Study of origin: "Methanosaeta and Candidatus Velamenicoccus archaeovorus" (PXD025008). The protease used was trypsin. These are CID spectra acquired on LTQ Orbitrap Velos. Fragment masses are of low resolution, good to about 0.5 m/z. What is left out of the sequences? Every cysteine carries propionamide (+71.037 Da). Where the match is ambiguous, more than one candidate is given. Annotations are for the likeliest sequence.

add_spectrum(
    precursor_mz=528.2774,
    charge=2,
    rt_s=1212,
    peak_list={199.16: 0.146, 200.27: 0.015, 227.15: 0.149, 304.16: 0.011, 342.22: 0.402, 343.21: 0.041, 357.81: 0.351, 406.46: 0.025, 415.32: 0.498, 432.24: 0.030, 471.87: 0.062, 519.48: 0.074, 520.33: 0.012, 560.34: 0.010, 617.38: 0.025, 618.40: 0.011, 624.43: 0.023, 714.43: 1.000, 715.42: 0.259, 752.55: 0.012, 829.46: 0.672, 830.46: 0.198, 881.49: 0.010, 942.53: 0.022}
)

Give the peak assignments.
| m/z | ion |
|---|---|
| 304.16 | y2 +ER |
| 432.24 | y3 +Q |
| 560.34 | y4 +Q |
| 617.38 | y5 +G |
| 714.43 | y6 +P |
| 357.81 | y6++ |
| 829.46 | y7 +D |
| 415.32 | y7++ |
| 942.53 | y8 +L |
| 471.87 | y8++ |
| 227.15 | b2 +IL |
| 342.22 | b3 +D |
| 624.43 | b6 +PGQ |
| 752.55 | b7 +Q |
| 881.49 | b8 +E |
| 406.46 | y7-H2O++ |
| 199.16 | a2 |
| 519.48 | prec-H2O++ |
| 618.40 | y5 iso1 |
| 715.42 | y6 iso1 |
| 830.46 | y7 iso1 |

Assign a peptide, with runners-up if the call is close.
ILDPGQQER
Estimated probability: 0.99